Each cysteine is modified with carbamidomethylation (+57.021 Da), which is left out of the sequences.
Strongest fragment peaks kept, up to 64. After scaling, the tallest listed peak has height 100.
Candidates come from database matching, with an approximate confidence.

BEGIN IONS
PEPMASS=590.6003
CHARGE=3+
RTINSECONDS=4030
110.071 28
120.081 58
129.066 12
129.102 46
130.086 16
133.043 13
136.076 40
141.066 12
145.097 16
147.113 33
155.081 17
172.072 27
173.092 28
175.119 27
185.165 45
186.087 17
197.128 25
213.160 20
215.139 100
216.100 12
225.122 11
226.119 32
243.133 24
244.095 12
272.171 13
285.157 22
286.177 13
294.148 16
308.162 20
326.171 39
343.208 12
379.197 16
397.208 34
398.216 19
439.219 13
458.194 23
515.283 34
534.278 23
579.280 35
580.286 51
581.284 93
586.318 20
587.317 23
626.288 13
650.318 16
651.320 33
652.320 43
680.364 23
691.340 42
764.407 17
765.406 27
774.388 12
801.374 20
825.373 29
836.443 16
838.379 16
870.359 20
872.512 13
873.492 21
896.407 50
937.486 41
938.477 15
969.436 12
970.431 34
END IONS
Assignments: 175.119 [y1], 272.171 [y2], 343.208 [y3], 458.194 [b4], 626.288 [b6], 801.374 [y7], 870.359 [b8], 969.436 [b9]
Proposed sequence: RADDPAEDVDVEDAPR
Probability: 90%
PTMs: none | Molecular formula: C71H112N22O31 | Error: -4.1 ppm | Backbone bonds with an ion: 7 of 15 | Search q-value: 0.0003 | Protein: Histone-lysine N-methyltransferase NSD2 (Nsd2, Q8BVE8) | Residues: 531-546 | Residues the ladder does not order: R1-D4, P5-A6, E7-D8, D10-D13

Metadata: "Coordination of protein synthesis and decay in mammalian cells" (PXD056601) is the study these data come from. Derived from Mus musculus. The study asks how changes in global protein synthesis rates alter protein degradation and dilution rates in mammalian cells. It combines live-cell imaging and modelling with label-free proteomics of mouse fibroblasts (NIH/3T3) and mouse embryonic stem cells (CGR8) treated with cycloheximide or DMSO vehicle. Proteins were cut into peptides with trypsin. Instrument used: Orbitrap Exploris 480. Fragmentation used: HCD.